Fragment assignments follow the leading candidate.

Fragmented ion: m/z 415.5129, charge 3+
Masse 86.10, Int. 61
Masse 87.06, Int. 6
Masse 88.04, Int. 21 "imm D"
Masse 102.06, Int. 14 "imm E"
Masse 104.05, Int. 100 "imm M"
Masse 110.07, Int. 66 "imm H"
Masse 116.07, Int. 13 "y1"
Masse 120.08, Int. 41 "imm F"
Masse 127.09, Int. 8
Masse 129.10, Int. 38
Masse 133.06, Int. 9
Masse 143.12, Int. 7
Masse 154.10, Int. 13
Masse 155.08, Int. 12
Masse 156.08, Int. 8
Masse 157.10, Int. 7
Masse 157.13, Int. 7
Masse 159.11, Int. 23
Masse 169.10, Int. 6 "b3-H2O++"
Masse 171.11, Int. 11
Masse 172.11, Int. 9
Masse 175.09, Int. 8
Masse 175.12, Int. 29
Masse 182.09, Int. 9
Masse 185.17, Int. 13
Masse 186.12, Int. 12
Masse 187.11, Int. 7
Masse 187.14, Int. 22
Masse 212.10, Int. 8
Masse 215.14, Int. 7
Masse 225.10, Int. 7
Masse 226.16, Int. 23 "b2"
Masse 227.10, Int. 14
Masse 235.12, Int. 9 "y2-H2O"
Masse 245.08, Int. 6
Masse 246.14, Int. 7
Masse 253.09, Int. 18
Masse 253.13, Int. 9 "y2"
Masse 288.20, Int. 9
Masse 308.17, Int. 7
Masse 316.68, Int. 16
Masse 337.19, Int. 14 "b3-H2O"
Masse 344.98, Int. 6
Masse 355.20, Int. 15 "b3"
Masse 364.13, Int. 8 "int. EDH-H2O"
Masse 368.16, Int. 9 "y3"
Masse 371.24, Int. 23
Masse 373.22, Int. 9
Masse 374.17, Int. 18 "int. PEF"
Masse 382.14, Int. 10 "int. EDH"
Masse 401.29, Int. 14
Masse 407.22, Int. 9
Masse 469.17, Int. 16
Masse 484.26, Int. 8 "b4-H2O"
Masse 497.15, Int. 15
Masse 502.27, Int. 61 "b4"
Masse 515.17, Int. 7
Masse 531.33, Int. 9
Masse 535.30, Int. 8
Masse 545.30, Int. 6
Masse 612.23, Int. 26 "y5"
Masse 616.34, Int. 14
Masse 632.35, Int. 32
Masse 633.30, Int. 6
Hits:
1. KPEFMDEDHP (prob. 0.99)
Modifications: none; Elemental formula: C54H77N13O19S; Monoisotopic mass: 1243.5179 Da; Mass error: -0.9 ppm; Matched intensity: 44%; Source protein: Glycine oxidase (Pden_0041, A1AY14); Position in protein: 316-325; Protein's organism: Paracoccus denitrificans; Neutral mass: 1243.517 Da; Stretches of unproven order: K1-P2, D6-E7

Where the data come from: Source species: Paracoccus denitrificans PD1222. For digestion, trypsin was used. The experiment used Q Exactive as its mass spectrometer.